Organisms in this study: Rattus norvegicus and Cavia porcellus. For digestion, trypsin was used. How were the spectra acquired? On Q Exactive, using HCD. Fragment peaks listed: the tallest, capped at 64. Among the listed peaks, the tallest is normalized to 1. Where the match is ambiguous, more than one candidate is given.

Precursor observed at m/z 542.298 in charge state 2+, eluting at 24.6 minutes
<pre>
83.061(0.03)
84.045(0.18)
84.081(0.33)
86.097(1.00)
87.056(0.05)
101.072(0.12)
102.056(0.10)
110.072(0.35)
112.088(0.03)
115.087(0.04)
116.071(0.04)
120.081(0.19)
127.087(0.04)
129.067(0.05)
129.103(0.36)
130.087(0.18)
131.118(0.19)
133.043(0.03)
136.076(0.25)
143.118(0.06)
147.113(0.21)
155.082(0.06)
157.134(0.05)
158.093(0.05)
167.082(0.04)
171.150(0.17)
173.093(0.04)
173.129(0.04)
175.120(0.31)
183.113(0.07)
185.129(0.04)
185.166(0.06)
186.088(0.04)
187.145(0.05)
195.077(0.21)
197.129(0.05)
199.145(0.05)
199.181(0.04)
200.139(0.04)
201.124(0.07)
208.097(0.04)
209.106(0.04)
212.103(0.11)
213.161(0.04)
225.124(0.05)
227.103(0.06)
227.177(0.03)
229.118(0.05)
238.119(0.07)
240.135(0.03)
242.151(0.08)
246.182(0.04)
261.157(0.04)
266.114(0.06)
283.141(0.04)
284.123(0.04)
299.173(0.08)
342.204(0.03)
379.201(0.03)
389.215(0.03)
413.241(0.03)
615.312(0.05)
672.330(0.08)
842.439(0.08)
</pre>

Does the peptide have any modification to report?
No modification to report.

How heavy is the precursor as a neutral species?
Taking the proton mass 1.00728 off the m/z and then multiplying by 2 gives 1082.581 Da.

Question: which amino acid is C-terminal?
R (arginine).

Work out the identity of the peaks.
175.120 (y1 +R); 389.215 (y3 +VD); 615.312 (y5 +PE); 672.330 (y6 +G); 842.439 (y8 +GL); 242.151 (b2 +LQ); 299.173 (b3 +G); 158.093 (y1-NH3); 225.124 (b2-NH3); 266.114 (internal GPE-H2O); 284.123 (internal GPE); 84.045 (imm(E-H2O)); 86.097 (imm(L/I)); 101.072 (imm(Q)); 102.056 (imm(E)); 112.088 (imm(R-NH3))

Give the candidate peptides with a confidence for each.
1. LQGLGPEVDR, 99%

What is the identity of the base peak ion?
For m/z 86.097, the assignment is imm(L/I): the immonium ion of leucine or isoleucine.

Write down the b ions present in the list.
b2 and b3.

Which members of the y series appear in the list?
y1, y3, y5, y6 and y8.

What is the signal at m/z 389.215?
The identity of the m/z 389.215 peak is y3: the last 3 residues (VDR), charge 1+.